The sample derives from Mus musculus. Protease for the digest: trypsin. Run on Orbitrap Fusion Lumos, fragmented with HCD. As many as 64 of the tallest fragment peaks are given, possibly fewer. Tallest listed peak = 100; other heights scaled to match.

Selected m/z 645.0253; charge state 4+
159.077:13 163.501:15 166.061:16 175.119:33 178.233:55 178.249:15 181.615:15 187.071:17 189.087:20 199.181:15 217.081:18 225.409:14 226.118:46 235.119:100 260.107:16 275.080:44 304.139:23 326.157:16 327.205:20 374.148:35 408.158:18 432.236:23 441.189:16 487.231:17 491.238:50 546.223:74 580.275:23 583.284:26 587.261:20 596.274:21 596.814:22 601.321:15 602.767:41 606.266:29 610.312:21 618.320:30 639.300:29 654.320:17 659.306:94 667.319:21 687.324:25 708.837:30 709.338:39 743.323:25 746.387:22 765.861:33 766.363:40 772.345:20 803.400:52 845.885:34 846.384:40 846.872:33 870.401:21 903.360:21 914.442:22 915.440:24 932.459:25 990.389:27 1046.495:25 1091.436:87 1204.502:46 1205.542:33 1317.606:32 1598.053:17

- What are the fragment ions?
  175.119: y1, 491.238: y4, 606.266: y5, 743.323: y6, 903.360: y7, 990.389: y8, 1091.436: y9, 546.223: y9++, 1204.502: y10, 602.767: y10++, 1317.606: y11, 659.306: y11++, 708.837: y12++, 765.861: y13++, 845.885: y14++, 408.158: b3, 327.205: NVL internal, 374.148: VC(cam)N internal, 487.231: C(cam)NVL internal, 709.338: y12++ M+1, 766.363: y13++ M+1, 846.384: y14++ M+1

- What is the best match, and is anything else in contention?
  YM(ox)PRGS(ph)VC(cam)NVLLTSC(cam)HDGVC(cam)R [0.99]

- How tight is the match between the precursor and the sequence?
  theoretical_mz=645.0271; error=-2.8 ppm.

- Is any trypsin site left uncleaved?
  Missed cleavage count: 1; located after R4.

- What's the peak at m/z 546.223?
  m/z 546.223 represents y9++, namely the last 9 residues (TSCHDGVCR), charge 2+.

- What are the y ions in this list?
  y1, y4, y5, y6, y7, y8, y9, y10, y11, y12, y13 and y14.